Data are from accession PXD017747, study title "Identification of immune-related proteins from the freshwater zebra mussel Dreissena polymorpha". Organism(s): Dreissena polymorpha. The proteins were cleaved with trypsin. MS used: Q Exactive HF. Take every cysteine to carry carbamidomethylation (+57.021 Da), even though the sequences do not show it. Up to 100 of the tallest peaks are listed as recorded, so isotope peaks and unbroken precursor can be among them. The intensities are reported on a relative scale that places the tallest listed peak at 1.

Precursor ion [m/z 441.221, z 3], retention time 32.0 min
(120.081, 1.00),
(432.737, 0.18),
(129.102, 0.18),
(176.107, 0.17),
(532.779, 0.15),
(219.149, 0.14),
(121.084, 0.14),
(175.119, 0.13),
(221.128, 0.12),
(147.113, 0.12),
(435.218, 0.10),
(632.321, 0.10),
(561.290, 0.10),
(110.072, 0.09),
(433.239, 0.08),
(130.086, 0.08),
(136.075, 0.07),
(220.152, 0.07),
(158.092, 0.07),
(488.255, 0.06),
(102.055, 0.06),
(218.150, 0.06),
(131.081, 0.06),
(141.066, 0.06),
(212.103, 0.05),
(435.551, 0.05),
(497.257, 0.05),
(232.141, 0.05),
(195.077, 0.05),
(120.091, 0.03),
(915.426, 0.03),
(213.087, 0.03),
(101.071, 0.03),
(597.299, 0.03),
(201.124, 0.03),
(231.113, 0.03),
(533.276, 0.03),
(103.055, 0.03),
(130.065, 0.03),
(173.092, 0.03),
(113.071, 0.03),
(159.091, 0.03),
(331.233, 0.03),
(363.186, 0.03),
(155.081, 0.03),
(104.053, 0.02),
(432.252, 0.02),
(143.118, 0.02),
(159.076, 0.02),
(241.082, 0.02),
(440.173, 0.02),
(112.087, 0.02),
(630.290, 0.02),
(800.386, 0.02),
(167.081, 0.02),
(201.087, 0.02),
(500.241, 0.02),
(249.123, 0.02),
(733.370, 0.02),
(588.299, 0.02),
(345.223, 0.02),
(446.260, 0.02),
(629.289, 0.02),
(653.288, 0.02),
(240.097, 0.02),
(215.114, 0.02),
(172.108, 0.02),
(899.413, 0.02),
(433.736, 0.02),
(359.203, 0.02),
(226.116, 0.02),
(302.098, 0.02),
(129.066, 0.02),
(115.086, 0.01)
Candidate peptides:
1. QEAEFRESIGR (99%)
Molecular formula: C55H88N18O20 | Monoisotopic mass: 1320.6422 Da | Share of listed intensity explained: 55% | Cleavages seen: 10 of 10 | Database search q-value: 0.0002 | Precursor neutral mass: 1320.641 Da
Assigned peaks: 120.081: F immonium; 432.737: y7^2; 532.779: y9^2; 121.084: F immonium M+1; 175.119: y1; 435.218: prec-H2O^3; 561.290: y5; 433.239: y7^2 M+1; 158.092: y1-NH3; 488.255: y8-H2O^2; 102.055: E immonium; 435.551: prec-H2O^3 M+1; 497.257: y8^2; 232.141: y2; 101.071: a1; 597.299: y10^2; 201.124: internal SI; 533.276: y9^2 M+1; 173.092: internal EA-CO; 432.252: y4; 241.082: b2-NH3; 112.087: R-NH3 immonium; 201.087: internal EA; 588.299: y10-H2O^2; 345.223: y3; 240.097: b2-H2O; 215.114: y2-NH3; 433.736: y7^2 M+2; 359.203: y6^2